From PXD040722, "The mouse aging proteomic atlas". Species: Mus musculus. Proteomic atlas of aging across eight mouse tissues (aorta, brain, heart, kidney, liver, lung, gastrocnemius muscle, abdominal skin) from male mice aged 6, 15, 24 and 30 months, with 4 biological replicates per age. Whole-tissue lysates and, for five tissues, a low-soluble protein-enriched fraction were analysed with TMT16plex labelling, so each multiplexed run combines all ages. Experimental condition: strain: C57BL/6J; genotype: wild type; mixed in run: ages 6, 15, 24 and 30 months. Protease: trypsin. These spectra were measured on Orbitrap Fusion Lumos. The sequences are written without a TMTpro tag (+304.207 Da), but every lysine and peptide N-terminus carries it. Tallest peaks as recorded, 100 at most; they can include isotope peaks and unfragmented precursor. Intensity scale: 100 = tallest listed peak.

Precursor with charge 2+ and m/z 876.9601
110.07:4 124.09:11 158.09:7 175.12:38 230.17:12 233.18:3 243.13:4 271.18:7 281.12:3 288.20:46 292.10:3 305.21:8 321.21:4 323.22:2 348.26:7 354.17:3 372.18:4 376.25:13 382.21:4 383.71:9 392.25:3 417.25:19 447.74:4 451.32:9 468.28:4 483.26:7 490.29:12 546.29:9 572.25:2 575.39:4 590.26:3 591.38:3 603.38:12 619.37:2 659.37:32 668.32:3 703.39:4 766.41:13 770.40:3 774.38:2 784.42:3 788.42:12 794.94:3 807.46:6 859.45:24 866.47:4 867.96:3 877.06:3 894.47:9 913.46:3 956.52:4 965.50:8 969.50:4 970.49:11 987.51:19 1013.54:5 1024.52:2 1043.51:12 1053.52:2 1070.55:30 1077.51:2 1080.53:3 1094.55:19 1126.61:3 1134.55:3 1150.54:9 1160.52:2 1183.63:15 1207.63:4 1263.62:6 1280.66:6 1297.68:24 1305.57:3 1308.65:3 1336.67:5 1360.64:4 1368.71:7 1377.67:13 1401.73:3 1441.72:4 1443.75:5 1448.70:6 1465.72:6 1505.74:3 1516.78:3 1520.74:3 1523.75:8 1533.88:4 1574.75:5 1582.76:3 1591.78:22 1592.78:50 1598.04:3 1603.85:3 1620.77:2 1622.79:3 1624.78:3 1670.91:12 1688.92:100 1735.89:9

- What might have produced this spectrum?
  {"ANLM(diox)QAEIEELR": "90%"}

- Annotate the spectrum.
  175.12 y1; 288.20 y2; 417.25 y3; 546.29 y4; 659.37 y5; 788.42 y6; 859.45 y7; 987.51 y8; 1150.54 y9; 1263.62 y10; 1377.67 y11; 376.25 b1; 490.29 b2; 603.38 b3; 766.41 b4; 894.47 b5; 965.50 b6; 1094.55 b7; 1207.63 b8; 1336.67 b9; 1465.72 b10; 158.09 y1-NH3; 271.18 y2-NH3; 770.40 y6-H2O; 969.50 y8-H2O; 970.49 y8-NH3; 1360.64 y11-NH3; 1077.51 b7-NH3; 1448.70 b10-NH3; 348.26 a1; 575.39 a3; 866.47 a5; 867.96 p-H2O++; 243.13 internal EI; 292.10 internal M(diox)Q; 354.17 internal EIE-H2O; 372.18 internal EIE; 305.21 cleaved tag

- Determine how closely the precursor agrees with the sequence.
  The m/z calculates to 876.9597, so the error is +0.5 ppm.

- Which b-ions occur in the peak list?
  b1, b2, b3, b4, b5, b6, b7, b8, b9 and b10.